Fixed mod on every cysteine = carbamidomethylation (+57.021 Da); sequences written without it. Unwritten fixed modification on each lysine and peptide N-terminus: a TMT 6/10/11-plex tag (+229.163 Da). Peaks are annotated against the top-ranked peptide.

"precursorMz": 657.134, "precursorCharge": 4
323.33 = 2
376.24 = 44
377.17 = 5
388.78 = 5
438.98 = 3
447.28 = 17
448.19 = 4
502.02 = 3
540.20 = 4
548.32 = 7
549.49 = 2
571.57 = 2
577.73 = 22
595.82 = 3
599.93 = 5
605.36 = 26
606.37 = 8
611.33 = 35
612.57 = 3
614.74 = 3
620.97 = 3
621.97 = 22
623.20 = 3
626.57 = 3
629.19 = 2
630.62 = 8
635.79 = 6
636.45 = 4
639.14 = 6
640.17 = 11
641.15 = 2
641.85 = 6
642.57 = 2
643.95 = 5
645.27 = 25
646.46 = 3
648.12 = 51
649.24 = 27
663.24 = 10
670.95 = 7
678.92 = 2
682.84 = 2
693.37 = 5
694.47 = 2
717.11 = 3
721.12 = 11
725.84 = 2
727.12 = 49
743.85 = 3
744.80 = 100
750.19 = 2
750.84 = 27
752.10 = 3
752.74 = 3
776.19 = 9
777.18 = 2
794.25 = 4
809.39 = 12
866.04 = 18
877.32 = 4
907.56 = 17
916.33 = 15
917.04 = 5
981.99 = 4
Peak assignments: 376.24 = y1, 447.28 = y2, 548.32 = y3, 663.24 = y4, 794.25 = y5, 670.95 = b8++, 809.39 = b10++, 866.04 = b11++, 916.33 = b12++, 981.99 = b13++, 645.27 = y4-H2O, 907.56 = b12-H2O++, 377.17 = y1 M+1, 549.49 = y3 M+1
Candidate: SKPLTLLEYNLTMDTAK (confidence 99%)
Chemical formula: C110[13C]12H204N23[15N]3O34S
Calculated monoisotopic mass: 2624.5068 Da
Intensity explained: 26%
Neutral mass: 2624.507 Da
Stretches of unproven order: S1-E8, Y9-N10

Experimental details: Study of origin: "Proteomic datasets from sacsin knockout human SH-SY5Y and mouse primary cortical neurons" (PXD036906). Organism(s): Mus musculus. For digestion, trypsin was used. Acquired with CID fragmentation. Low-resolution MS/MS; allow 0.5 m/z on fragment masses.